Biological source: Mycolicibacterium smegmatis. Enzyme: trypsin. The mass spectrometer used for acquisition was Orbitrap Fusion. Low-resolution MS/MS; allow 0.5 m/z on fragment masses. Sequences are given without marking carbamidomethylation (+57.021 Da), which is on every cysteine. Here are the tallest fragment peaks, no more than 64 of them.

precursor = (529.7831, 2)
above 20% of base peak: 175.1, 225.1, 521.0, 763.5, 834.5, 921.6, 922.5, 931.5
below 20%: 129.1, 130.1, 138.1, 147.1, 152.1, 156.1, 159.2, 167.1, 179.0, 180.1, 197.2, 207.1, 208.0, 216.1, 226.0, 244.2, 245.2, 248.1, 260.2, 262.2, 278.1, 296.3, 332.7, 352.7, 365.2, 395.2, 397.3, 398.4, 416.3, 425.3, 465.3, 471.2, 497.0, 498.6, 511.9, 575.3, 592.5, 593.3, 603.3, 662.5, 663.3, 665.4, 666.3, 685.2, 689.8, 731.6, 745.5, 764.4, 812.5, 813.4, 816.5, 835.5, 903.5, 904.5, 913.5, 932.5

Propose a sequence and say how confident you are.
HSATSSLLSR
Confidence: high

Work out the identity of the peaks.
y9 921.6
precursor-H2O²⁺ 521.0
b2 225.1
y8 834.5
y9 13C 922.5
y7 763.5
y1 175.1
a2 197.2
y6 662.5
y8 13C 835.5
y9-H2O 903.5
b2-H2O 207.1
y5 575.3
y7 13C 764.4
b3 296.3
y2 262.2
y6 13C 663.3
y8-H2O 816.5
y2-NH3 245.2
y2-H2O 244.2
b3-H2O 278.1
y7-H2O 745.5
b4 397.3

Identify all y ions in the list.
y1, y2, y5, y6, y7, y8 and y9.

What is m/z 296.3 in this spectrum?
The peak at m/z 296.3 is b3: the first 3 residues (HSA), charge 1+.